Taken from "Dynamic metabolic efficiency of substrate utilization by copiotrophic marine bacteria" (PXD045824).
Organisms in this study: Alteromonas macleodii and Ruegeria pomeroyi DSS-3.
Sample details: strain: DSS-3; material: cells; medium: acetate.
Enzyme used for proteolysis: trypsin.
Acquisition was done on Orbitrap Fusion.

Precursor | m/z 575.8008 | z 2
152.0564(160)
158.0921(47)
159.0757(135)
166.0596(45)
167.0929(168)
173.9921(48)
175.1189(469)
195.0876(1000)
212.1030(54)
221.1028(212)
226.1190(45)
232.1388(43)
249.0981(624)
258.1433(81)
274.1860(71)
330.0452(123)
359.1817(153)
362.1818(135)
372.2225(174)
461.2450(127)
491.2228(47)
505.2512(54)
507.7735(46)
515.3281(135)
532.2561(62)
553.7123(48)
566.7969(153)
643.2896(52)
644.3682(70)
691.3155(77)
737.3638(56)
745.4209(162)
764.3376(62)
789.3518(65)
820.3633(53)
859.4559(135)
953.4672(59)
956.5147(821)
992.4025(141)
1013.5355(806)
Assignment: HGPNTEQIVR [99%]
Modifications: none
Formula: C48H79N17O16
Calculated monoisotopic mass: 1149.5891 Da
Share of listed intensity explained: 59%
From protein: Uncharacterized protein (SPO3814, Q5LLV7)
Location: 187-196
Organism: Ruegeria pomeroyi
Precursor neutral mass: 1149.587 Da
Order taken from the database: none
Peak assignments:
152.0564(160) [?]
158.0921(47) [y1-NH3]
159.0757(135) [?]
166.0596(45) [?]
167.0929(168) [a2]
173.9921(48) [?]
175.1189(469) [y1]
195.0876(1000) [b2]
212.1030(54) [internal-PN]
221.1028(212) [?]
226.1190(45) [?]
232.1388(43) [?]
249.0981(624) [?]
258.1433(81) [?]
274.1860(71) [y2]
330.0452(123) [?]
359.1817(153) [?]
362.1818(135) [?]
372.2225(174) [?]
461.2450(127) [?]
491.2228(47) [?]
505.2512(54) [?]
507.7735(46) [?]
515.3281(135) [y4]
532.2561(62) [?]
553.7123(48) [?]
566.7969(153) [parent-H2O 2+]
643.2896(52) [?]
644.3682(70) [y5]
691.3155(77) [?]
737.3638(56) [?]
745.4209(162) [y6]
764.3376(62) [b7]
789.3518(65) [?]
820.3633(53) [?]
859.4559(135) [y7]
953.4672(59) [?]
956.5147(821) [y8]
992.4025(141) [?]
1013.5355(806) [y9]